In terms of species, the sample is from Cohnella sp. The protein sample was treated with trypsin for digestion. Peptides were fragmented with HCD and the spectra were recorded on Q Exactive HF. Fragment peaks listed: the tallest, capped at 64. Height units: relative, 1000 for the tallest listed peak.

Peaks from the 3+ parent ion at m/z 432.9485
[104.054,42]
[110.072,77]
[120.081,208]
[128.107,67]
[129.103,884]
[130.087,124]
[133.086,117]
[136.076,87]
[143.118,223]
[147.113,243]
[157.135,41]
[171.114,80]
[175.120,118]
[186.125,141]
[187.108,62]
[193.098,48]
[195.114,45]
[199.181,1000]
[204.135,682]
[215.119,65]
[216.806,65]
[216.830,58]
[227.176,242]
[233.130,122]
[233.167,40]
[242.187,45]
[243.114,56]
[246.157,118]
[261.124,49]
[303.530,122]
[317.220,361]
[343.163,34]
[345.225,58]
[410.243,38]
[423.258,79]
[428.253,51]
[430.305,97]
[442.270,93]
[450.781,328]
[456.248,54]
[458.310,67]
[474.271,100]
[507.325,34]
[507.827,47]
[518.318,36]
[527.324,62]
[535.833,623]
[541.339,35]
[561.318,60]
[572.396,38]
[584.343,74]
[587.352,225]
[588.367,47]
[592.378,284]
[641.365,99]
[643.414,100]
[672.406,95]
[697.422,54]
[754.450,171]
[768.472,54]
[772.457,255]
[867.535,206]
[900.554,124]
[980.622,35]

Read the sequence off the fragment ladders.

The precursor is at m/z 432.9485, its charge is 3+, and its neutral mass is 1295.824 Da.

The y series is read from the C-terminus and starts from water plus a proton (19.018):
y1 147.113: +128.095 = K
y2 204.135: +57.022 = G
y3 317.220: +113.085 = L/I
y4 430.305: +113.085 = L/I
y6 643.414: +213.109 = possibly G + R, or N + V
y7 772.457: +129.043 = E
y8 900.554: +128.097 = K
The last y ion falls 396.28 short of MH+, which corresponds to a gap (residues unknown)

Stepping through the b ions from the N-terminus, beginning from a proton (1.007):
b2 227.176: +226.169 = a mass that would fit L/I + L/I
b? 768.472: +541.296 = a gap (residues unknown)
b? 867.535: +99.063 = V
b? 980.622: +113.087 = L/I
From the final b ion to the full peptide (MH+, water subtracted): 298.20 = a gap (residues unknown)

The complement of y 900.554 lies 170.11 from b 227.176: possibly A + V, or G + L/I
The complement of y 643.414 lies 114.05 from b 768.472: N

These singly charged ions give only part of the sequence: {226.169}{170.11}KENVLLGK. Any L could be I.

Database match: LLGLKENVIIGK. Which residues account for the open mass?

LL accounts for the 226.169 gap (calc. 226.168).
GL accounts for the 170.11 gap (calc. 170.106).
Peptide mass: 1295.818 Da (calculated).

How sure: 99%
Explained peaks: y1 147.113, y2 204.135, y3 317.220, y4 430.305, y6 643.414, y7 772.457, y8 900.554, y8 2+ 450.781, y9 2+ 507.325, y10 2+ 535.833, y11 2+ 592.378, b2 227.176, b7 768.472, b8 867.535, b9 980.622, y1-H2O 129.103, y1-NH3 130.087, y2-H2O 186.125, y2-NH3 187.108, y7-H2O 754.450, y8-NH3 2+ 442.270, y10-NH3 2+ 527.324, a2 199.181, internal-LG-CO 143.118, internal-LG 171.114, internal-LK 242.187, internal-ENV 343.163, internal-GLKE 428.253, internal-ENVI 456.248